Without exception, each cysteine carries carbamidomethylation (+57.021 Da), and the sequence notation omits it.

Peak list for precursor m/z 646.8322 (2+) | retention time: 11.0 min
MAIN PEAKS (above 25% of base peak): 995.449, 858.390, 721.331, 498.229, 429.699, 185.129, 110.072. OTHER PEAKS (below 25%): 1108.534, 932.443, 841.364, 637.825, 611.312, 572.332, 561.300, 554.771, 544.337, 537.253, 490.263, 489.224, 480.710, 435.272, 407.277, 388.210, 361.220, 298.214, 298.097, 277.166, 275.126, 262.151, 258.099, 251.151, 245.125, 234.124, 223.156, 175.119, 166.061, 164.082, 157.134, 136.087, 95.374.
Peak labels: y_1 +R = 175.119, y_2 +S = 262.151, y_3 +V = 361.220, y_4 +E = 490.263, y_5 +A = 561.300, y_6 +C = 721.331, y_7 +H = 858.390, y_7++ = 429.699, y_8 +H = 995.449, y_8++ = 498.229, y_9 +L = 1108.534, y_9++ = 554.771, y_10++ +I = 611.312, b_2 +AI = 185.129, b_3 +L = 298.214, b_4 +H = 435.272, b_5 +H = 572.332, b_8 +CAE = 932.443, y_2-NH3 = 245.125, y_7-NH3 = 841.364, y_8-H2O++ = 489.224, a_2 = 157.134, a_4 = 407.277, a_5 = 544.337, prec-H2O++ = 637.825, LH-CO internal = 223.156, LH internal = 251.151, HH internal = 275.126, HC internal = 298.097, LHH internal = 388.210, imm. H = 110.072
Proposed peptide: AILHHCAEVSR - 0.99
Chemical formula: C54H89N19O16S | Error: +3.3 ppm | Matched intensity: 94% | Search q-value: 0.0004 | Protein: Metal-binding protein SmbP (NITINOP_0725, A0A0S4KTK0) | Position in protein: 59-69 | Taxon: Candidatus Nitrospira | Observed mass: 1291.650 Da | Order not shown by the fragments: none

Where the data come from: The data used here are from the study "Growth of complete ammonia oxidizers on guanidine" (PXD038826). Sample organism: Candidatus Nitrospira inopinata. Proteomics of the comammox bacterium Nitrospira inopinata grown on guanidine or ammonium as sole substrate. The design compares protein expression between the two substrate treatments, with replicate cultures. The protein sample was treated with trypsin for digestion. MS instrument: Q Exactive HF | fragmentation: HCD.